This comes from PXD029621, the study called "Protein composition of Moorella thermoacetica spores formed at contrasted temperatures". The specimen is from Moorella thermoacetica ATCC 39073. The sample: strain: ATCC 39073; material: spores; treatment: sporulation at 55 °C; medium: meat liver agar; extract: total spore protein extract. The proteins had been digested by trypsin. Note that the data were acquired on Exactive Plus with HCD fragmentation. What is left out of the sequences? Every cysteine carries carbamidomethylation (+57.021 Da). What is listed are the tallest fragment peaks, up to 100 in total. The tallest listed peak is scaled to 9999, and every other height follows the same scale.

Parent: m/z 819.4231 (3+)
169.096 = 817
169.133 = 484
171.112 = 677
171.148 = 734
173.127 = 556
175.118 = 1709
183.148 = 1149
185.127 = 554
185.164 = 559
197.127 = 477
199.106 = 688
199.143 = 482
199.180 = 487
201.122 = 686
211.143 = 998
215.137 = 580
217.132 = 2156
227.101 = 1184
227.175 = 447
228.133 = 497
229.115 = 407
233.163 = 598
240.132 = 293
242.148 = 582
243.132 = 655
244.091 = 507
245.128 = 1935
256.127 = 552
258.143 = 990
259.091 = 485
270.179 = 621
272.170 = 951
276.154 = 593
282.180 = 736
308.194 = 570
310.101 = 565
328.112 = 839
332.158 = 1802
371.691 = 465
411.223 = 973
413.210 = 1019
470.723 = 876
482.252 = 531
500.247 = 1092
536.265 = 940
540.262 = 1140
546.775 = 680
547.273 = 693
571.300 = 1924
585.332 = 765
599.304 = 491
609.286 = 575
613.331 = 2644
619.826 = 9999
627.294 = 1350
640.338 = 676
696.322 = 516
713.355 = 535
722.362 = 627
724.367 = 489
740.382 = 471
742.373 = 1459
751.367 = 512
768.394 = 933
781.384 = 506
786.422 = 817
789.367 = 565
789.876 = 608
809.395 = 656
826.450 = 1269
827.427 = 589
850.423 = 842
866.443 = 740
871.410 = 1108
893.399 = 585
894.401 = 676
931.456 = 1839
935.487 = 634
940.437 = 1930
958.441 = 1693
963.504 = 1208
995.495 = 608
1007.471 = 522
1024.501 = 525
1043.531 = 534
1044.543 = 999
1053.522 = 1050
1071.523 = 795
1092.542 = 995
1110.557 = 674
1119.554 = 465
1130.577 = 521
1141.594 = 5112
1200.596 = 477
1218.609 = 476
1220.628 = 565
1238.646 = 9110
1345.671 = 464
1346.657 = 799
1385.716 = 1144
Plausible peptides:
- PFSPAIEESLFPPLYQNLHEK - 0.99
Molecular formula: C116H170N26O33; Calculated mass: 2455.2424 Da; Error: +2.1 ppm; Matched intensity: 66%; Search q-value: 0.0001; Precursor neutral mass: 2455.247 Da; Residues whose order the peaks leave open: P1-F2, P4-A5, N17-L18, E20-K21
What each peak is: y2 +EK = 276.154, y3 +H = 413.210, y5 +NL = 640.338, y6 +Q = 768.394, y7 +Y = 931.456, y8 +L = 1044.543, y9 +P = 1141.594, y9^2 = 571.300, y10 +P = 1238.646, y10^2 = 619.826, y11 +F = 1385.716, b2 +PF = 245.128, b3 +S = 332.158, b5 +PA = 500.247, b6 +I = 613.331, b7 +E = 742.373, b8 +E = 871.410, b9 +S = 958.441, b10 +L = 1071.523, y2-H2O = 258.143, y6-NH3 = 751.367, y10-H2O = 1220.628, b7-H2O = 724.367, b9-H2O = 940.437, b10-H2O = 1053.522, b11-H2O = 1200.596, a2 = 217.132, a6 = 585.332, a10 = 1043.531, internal PA = 169.096, internal SL-CO = 173.127, internal PL-CO = 183.148, internal AI = 185.127, internal SL = 201.122, internal PL = 211.143, internal IE-CO = 215.137, internal NL = 228.133, internal IE = 243.132, internal SPA = 256.127, internal EE = 259.091, internal PAI = 282.180, internal PPL = 308.194, internal PAIE = 411.223, internal PAIEE = 540.262, internal PAIEES = 627.294, internal PPLYQN = 713.355